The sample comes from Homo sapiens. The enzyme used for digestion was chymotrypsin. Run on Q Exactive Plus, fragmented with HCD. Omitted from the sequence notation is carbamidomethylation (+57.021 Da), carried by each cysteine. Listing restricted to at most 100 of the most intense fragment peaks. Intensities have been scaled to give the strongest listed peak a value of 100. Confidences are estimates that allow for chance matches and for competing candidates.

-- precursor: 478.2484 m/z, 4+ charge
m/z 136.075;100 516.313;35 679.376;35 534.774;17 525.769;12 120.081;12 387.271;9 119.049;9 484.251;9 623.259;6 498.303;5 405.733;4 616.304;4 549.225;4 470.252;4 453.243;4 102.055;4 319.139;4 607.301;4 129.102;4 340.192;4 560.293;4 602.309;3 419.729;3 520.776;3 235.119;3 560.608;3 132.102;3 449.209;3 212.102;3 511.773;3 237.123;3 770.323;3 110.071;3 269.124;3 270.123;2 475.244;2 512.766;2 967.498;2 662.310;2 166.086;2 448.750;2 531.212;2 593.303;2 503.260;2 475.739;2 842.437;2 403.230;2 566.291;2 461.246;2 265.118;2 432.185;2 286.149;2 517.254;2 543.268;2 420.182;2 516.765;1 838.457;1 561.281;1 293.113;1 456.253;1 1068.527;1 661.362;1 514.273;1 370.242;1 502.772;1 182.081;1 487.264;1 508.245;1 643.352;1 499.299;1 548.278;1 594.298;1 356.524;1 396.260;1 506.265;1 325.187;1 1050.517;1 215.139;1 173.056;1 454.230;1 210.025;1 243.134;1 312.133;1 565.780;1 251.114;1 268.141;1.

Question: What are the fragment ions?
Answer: 132.102 -> y1; 387.271 -> y3; 516.313 -> y4; 679.376 -> y5; 340.192 -> y5++; 842.437 -> y6; 173.056 -> b2; 514.273 -> b5; 838.457 -> b8; 419.729 -> b8++; 967.498 -> b9; 484.251 -> b9++; 534.774 -> b10++; 616.304 -> b11++; 560.608 -> b14+++; 370.242 -> y3-NH3; 498.303 -> y4-H2O; 661.362 -> y5-H2O; 594.298 -> b6-NH3; 475.244 -> b9-H2O++; 475.739 -> b9-NH3++; 525.769 -> b10-H2O++; 607.301 -> b11-H2O++; 212.102 -> PN internal; 215.139 -> LE-CO internal; 237.123 -> TY-CO internal; 243.134 -> LE internal; 265.118 -> TY internal; 268.141 -> ER-H2O internal; 286.149 -> ER internal; 293.113 -> YE internal; 325.187 -> PNL internal; 454.230 -> PNLE internal; 548.278 -> YERV internal; 102.055 -> immonium E; 136.075 -> immonium Y

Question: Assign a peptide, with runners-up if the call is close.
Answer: GN(+0.98)GKRPNLETYYERVL - near certain, 98%

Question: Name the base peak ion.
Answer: The peak at m/z 136.075 is assigned to immonium Y, which represents the immonium ion of tyrosine.